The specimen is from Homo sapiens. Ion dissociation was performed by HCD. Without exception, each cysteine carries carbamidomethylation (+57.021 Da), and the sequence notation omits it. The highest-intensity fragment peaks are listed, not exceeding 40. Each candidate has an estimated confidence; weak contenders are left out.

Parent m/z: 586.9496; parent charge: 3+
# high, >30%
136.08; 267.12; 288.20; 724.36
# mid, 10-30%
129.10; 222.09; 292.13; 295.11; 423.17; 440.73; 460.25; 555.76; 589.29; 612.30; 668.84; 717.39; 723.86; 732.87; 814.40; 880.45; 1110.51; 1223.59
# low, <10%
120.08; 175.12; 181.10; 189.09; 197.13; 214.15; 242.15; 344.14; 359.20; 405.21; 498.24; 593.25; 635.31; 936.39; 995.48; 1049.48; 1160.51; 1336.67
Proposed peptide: MYQLLDDYKEGDLR [99%]
Modified residues: none
Monoisotopic mass: 1757.8294 Da
Matched intensity: 87%
Measured neutral mass: 1757.827 Da
Stretches of unproven order: G11-D12
What each peak is: 136.08 is imm. Y, 175.12 is y1, 214.15 is int(QL-CO), 242.15 is int(QL), 267.12 is a2, 288.20 is y2, 292.13 is int(YQ), 295.11 is b2, 344.14 is int(LDD), 359.20 is y6 2+, 405.21 is int(YQL), 423.17 is b3, 440.73 is y7 2+, 460.25 is y4, 498.24 is y8 2+, 555.76 is y9 2+, 589.29 is y5, 612.30 is y10 2+, 668.84 is y11 2+, 717.39 is y6, 723.86 is y12-H2O 2+, 724.36 is y12-NH3 2+, 732.87 is y12 2+, 814.40 is y13 2+, 880.45 is y7, 995.48 is y8, 1110.51 is y9, 1223.59 is y10, 1336.67 is y11